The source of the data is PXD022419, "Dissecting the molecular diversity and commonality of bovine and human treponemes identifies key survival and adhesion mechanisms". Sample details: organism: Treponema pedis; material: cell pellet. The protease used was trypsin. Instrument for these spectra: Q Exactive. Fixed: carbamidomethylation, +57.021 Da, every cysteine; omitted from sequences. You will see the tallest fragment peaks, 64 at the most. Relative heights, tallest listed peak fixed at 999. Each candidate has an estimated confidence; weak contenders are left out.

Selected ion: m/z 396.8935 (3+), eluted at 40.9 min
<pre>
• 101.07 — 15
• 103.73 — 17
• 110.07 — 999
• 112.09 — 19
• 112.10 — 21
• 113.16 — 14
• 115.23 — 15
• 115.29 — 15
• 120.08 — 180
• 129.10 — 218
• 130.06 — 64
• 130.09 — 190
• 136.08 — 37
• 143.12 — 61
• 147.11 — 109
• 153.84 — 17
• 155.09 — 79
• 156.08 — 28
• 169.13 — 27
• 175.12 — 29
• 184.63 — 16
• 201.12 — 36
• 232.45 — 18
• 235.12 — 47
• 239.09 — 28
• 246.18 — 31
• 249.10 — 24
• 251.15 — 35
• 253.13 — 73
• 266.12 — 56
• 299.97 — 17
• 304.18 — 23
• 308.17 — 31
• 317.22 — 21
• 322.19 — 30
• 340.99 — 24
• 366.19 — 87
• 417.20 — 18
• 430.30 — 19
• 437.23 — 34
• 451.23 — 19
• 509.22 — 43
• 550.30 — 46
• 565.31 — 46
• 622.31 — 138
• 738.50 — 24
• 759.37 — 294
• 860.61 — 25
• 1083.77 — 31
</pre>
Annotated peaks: {"147.11": "y1 +K", "246.18": "y2 +V", "317.22": "y3 +A", "430.30": "y4 +L", "266.12": "b2 +HQ", "509.22": "b4 +WG", "622.31": "b5 +L", "759.37": "b6 +H", "129.10": "y1-H2O", "130.09": "y1-NH3", "249.10": "b2-NH3", "251.15": "int. LH", "308.17": "int. GLH", "322.19": "int. HLA", "101.07": "imm(Q)", "110.07": "imm(H)"}
ID: HQWGLHLAVK [99%]
Elemental formula: C56H85N17O12
From protein: Nucleoside transporter/FeoB GTPase Gate domain-containing protein (TPE_2781, S6A2C5)
Measured neutral mass: 1187.659 Da